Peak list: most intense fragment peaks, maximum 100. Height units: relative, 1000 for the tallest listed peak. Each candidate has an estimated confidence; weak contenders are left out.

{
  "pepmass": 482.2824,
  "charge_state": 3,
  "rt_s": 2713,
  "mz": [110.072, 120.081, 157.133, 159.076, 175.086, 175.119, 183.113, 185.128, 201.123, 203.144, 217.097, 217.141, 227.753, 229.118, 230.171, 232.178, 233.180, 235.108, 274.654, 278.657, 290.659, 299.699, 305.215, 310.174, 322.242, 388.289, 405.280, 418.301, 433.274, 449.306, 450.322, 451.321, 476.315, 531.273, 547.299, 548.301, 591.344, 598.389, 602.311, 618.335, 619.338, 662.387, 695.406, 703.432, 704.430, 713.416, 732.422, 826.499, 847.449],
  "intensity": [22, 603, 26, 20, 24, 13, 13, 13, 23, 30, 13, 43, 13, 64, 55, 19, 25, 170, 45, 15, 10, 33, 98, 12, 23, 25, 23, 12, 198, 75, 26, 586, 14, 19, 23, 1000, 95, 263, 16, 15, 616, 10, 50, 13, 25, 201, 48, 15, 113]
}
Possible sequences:
#1 [+304.2071]-QDALDFK[+304.2071]	99%
Modified residues: a TMTpro tag on the N-terminus and a TMTpro tag on K7 | Protein: Cyclin-dependent kinase 12 (CDK12, Q9NYV4) | Location: 797-803 | Taxon: Homo sapiens | Observed mass: 1443.825 Da | Residues whose order the peaks leave open: none
What each peak is:
451.321: y1
598.389: y2
299.699: y2^2
713.416: y3
826.499: y4
433.274: b1
548.301: b2
619.338: b3
732.422: b4
847.449: b5
695.406: y3-H2O
531.273: b2-NH3
602.311: b3-NH3
405.280: a1
591.344: a3
704.430: a4
157.133: AL-CO internal
185.128: AL internal
201.123: LD-CO internal
229.118: LD internal
120.081: immonium F
305.215: tag ion

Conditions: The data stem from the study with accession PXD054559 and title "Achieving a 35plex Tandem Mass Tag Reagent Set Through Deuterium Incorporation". The sample was prepared from Homo sapiens. Recorded for this sample: material: cells. Enzymatic digestion was performed using trypsin. Which fragmentation method? HCD.